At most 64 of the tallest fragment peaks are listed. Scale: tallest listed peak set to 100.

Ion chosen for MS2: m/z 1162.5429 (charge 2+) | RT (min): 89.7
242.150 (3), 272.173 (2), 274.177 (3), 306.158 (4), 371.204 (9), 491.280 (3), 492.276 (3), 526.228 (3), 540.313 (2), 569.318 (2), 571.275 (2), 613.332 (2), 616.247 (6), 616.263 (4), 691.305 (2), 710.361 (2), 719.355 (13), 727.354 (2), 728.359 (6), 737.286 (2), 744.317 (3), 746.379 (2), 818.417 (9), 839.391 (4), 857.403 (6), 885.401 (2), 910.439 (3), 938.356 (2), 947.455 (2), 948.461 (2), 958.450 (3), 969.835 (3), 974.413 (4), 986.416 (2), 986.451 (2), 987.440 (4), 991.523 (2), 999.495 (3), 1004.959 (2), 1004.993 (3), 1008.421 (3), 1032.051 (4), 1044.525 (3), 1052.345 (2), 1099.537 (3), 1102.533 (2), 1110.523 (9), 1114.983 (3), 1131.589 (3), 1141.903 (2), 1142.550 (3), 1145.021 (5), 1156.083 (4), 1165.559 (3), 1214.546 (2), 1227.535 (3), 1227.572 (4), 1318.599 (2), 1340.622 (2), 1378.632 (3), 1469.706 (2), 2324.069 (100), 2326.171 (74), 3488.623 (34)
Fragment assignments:
306.158 → y2 +MR
719.355 → y6
818.417 → y7 +V
947.455 → y8 +E
1110.523 → y9 +Y
371.204 → b3 +LWA
613.332 → b5 +IE
728.359 → b6 +D
857.403 → b7 +E
986.451 → b8 +E
1099.537 → b9 +I
1214.546 → b10 +D
710.361 → b6-18
839.391 → b7-18
272.173 → a2
958.450 → a8
2324.069 → prec
948.461 → y8 iso1
Likeliest peptide: LWAIEDEEIDYEVNDALMR, firm
Molecular formula: C102H154N24O36S; Calculated mass: 2323.0678 Da; Precursor error: +1.5 ppm; Intensity explained: 44%; Bond coverage: 11 of 18; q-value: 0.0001; Precursor neutral mass: 2323.071 Da; Order not fixed by the main ion series: L1-A3, I4-E5, N14-L17, M18-R19

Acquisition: Digestion: trypsin. Run on timsTOF Pro.